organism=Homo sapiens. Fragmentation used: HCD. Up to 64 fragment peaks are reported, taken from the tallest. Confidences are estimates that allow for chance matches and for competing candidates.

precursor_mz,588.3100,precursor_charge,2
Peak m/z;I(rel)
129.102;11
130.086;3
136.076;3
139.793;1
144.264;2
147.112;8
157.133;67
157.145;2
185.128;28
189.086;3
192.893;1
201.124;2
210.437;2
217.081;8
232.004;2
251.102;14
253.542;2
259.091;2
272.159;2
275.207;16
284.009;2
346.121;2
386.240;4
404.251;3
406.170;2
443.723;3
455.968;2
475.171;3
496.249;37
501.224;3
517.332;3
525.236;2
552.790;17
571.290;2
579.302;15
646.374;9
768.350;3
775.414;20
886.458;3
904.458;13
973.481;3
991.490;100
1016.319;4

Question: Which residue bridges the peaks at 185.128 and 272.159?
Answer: gap=87.031; residue=serine (S); residue mass=87.032

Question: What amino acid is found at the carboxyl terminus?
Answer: The residue is lysine (K).

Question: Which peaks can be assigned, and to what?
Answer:
mz,ion
147.11,y1
275.21,y2
404.25,y3
517.33,y4
646.37,y5
775.41,y6
904.46,y7
991.49,y8
496.25,y8++
552.79,y9++
185.13,b2
272.16,b3
129.10,y1-H2O
130.09,y1-NH3
386.24,y3-H2O
443.72,y7-H2O++
973.48,y8-H2O
157.13,a2
579.30,precursor-H2O++
189.09,internal SE-CO
201.12,internal LS
217.08,internal SE
259.09,internal EE
346.12,internal SEE

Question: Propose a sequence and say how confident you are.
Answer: ALSEEELEKK
Probability: 0.99
Alternative assignments: none

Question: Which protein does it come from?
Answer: Eukaryotic translation initiation factor 4 gamma 1 (EIF4G1, Q04637), residues 1236 to 1245.

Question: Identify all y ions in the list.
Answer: y1, y2, y3, y4, y5, y6, y7, y8 and y9.